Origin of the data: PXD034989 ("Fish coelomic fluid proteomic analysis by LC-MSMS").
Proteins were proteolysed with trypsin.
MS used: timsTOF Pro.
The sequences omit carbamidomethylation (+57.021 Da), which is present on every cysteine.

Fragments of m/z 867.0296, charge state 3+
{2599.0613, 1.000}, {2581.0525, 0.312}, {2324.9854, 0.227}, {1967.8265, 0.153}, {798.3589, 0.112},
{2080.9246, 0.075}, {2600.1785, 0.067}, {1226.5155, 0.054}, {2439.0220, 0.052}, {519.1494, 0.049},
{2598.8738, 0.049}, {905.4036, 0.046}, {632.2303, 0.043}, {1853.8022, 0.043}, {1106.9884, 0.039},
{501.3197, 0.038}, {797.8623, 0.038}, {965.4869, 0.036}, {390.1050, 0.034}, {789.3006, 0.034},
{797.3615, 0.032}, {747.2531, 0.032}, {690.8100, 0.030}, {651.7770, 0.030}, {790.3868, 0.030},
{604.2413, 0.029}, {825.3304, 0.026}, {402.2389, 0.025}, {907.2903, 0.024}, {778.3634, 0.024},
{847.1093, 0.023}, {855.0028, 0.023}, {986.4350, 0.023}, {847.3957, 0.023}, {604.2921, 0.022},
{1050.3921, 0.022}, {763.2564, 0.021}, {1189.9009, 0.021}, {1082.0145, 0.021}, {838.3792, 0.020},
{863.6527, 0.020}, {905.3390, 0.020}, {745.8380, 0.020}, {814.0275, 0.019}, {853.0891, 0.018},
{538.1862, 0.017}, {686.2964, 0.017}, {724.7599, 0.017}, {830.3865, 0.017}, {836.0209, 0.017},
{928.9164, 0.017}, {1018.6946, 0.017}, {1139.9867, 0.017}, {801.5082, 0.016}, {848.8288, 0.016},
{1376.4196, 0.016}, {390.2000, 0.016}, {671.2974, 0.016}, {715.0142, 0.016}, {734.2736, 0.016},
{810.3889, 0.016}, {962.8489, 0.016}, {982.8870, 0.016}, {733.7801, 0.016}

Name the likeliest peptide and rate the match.
CNDEIDCVSQKDETDCEVINR, very strong, 99%

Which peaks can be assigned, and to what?
b3	390.1050
y3	402.2389
y4	501.3197
b4	519.1494
b5	632.2303
b6	747.2531
y6	790.3868
y13++	797.3615
y13++ isotope	797.8623
y14-NH3++	838.3792
b15++	905.3390
y7	905.4036
b7	907.2903
y16	1967.8265
y17	2080.9246
y19	2324.9854
y20	2439.0220
p	2599.0613

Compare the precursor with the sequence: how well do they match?
Computed m/z 867.0284, giving +1.4 ppm error.

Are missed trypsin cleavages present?
1, namely after K11.

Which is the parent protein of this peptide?
Complement C8 alpha chain (A0A8C1Y7U2, Cyprinus carpio), residues 222 to 242; it is shared, with other genes numbering 4.